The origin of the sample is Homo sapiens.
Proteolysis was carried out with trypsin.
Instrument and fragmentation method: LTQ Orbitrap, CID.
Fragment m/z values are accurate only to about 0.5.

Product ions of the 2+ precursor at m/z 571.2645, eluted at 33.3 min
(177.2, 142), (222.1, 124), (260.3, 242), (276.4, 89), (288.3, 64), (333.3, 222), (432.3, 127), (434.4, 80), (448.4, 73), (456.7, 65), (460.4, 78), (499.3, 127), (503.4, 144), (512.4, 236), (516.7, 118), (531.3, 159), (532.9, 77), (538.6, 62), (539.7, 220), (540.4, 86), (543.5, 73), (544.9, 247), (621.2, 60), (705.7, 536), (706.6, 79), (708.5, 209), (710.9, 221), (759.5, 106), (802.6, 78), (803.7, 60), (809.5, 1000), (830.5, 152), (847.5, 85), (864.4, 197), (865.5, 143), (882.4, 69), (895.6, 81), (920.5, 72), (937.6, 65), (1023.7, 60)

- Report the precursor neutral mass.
  Result 1140.514 Da; calc: (m/z − 1.00728) × 2.

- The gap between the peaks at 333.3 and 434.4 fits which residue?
  The spacing comes out at 101.1. That corresponds to threonine (T), residue mass 101.0.

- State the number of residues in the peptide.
  A total of 9 residues.

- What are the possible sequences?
  [Carbamidomethyl]-FQTFEGDLK (confidence 85%)

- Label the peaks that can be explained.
  - a1, 177.2
- y2, 260.3
- b2, 333.3
- y4, 432.3
- b3, 434.4
- y8-H2O++, 460.4
- y6, 708.5
- y7, 809.5
- b7-H2O, 864.4
- b7, 882.4
- y8-NH3, 920.5
- y8, 937.6

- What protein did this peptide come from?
  Matrix metalloproteinase-9 (MMP9, P14780), residues 107 to 115.

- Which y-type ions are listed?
  y2, y4, y6, y7 and y8.

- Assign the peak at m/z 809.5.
  Ion y7 is the peak at m/z 809.5: the last 7 residues (TFEGDLK), charge 1+.

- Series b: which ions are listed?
  b2, b3 and b7.